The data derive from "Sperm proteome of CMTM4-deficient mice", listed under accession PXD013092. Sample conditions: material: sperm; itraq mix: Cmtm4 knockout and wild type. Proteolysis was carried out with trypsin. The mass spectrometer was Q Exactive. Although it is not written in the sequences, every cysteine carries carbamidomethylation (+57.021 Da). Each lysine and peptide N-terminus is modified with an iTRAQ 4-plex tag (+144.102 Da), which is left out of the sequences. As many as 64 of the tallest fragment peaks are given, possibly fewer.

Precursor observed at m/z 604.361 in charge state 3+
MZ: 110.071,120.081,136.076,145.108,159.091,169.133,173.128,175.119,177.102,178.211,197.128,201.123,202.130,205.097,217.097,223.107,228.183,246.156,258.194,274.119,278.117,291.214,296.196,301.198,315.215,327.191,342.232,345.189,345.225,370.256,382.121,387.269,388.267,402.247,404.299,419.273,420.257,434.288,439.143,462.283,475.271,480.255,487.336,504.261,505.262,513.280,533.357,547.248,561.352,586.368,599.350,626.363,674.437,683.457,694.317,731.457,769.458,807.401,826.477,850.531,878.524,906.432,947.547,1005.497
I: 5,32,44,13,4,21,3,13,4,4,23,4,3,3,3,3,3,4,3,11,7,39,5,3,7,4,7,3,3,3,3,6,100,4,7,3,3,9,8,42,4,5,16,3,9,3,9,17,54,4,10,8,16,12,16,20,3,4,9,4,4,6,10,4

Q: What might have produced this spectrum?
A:
  GIFVIGFSYPVVPK (prob. 99%)

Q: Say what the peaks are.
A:
* 120.08 = imm(F)
* 136.08 = imm(Y)
* 145.11 = whole tag
* 169.13 = internal PV-CO
* 177.10 = internal GF-CO
* 197.13 = internal PV
* 202.13 = b1
* 205.10 = internal GF
* 291.21 = y1
* 296.20 = internal PVV
* 315.22 = b2
* 342.23 = y5(2+)
* 370.26 = y2-H2O
* 388.27 = y2
* 434.29 = a3
* 462.28 = b3
* 487.34 = y3
* 533.36 = a4
* 561.35 = b4
* 674.44 = b5
* 683.46 = y5
* 731.46 = b6
* 850.53 = a7
* 878.52 = b7
* 947.55 = b8-H2O

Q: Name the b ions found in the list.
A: b1, b2, b3, b4, b5, b6 and b7.

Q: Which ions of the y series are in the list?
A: y1, y2, y3 and y5.

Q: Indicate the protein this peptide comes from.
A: 2-amino-3-ketobutyrate coenzyme A ligase, mitochondrial (Gcat, O88986), residues 367 to 380.